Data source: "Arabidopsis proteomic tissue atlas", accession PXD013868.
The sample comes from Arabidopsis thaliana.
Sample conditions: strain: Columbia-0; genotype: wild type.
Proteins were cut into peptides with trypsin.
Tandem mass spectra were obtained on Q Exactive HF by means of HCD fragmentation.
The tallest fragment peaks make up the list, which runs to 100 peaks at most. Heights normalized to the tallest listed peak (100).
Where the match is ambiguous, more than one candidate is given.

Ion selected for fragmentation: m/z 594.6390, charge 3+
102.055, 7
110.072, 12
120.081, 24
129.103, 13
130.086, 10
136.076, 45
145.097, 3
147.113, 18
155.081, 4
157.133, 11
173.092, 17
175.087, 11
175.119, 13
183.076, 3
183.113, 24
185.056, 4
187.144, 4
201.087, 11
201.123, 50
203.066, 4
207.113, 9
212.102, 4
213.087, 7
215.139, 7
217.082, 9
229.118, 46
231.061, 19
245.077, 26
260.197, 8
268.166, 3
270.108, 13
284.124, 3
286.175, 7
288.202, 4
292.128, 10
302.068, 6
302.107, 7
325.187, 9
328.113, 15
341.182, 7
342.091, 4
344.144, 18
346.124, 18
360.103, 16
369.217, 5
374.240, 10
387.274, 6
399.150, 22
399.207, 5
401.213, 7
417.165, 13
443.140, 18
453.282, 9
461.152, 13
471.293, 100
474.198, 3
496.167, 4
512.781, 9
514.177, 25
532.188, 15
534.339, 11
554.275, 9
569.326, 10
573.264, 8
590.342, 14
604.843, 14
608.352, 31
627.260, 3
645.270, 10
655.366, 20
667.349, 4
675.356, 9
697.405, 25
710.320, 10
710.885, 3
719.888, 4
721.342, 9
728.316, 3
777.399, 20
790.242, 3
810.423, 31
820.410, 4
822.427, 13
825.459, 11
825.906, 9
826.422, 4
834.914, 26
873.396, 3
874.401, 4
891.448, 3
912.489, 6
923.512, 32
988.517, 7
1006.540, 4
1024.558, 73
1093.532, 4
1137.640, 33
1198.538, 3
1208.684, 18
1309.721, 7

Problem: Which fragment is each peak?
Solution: y1 +K (147.113) | y2 +L (260.197) | y3 +N (374.240) | y4 +P (471.293) | y5 +H (608.352) | y6 +W(ox) (810.423) | y7 +L (923.512) | y8 +T (1024.558) | y8++ (512.781) | y9 +L (1137.640) | y9++ (569.326) | y10 +A (1208.684) | y10++ (604.843) | y11 +T (1309.721) | y11++ (655.366) | y12++ +E (719.888) | y13++ +D (777.399) | y14++ +D (834.914) | b2 +ID (229.118) | b3 +D (344.144) | b6 +ETA (645.270) | y1-H2O (129.103) | y1-NH3 (130.086) | y4-H2O (453.282) | y8-H2O (1006.540) | y12-H2O++ (710.885) | y14-H2O++ (825.906) | b6-H2O (627.260) | a2 (201.123) | int TA-CO (145.097) | int TA-H2O (155.081) | int TA (173.092) | int LT-CO (187.144) | int DD-CO (203.066) | int PN (212.102) | int LT (215.139) | int DE-CO (217.082) | int DD (231.061) | int DE (245.077) | int TAL-H2O (268.166) | int TAL (286.175) | int PNL (325.187) | int DET-H2O (328.113) | int DDE-H2O (342.091) | int DET (346.124) | int DDE (360.103) | int DETA (417.165) | int DDET (461.152) | int TLW(ox)H (554.275) | imm(E) (102.055) | imm(H) (110.072)

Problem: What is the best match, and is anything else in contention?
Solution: IDDETALTLW(ox)HPNLK (confidence 0.90)

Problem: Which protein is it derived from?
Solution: Probable fructokinase-1 (At2g31390, Q9SID0), residues 214 to 228.

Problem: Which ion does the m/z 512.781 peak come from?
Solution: You are looking at y8++ at m/z 512.781, which corresponds to the last 8 residues (TLWHPNLK), charge 2+.

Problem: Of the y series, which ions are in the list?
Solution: y1, y2, y3, y4, y5, y6, y7, y8, y9, y10, y11, y12, y13 and y14.

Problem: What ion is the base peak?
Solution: It is y4 at m/z 471.293: the last 4 residues (PNLK), charge 1+.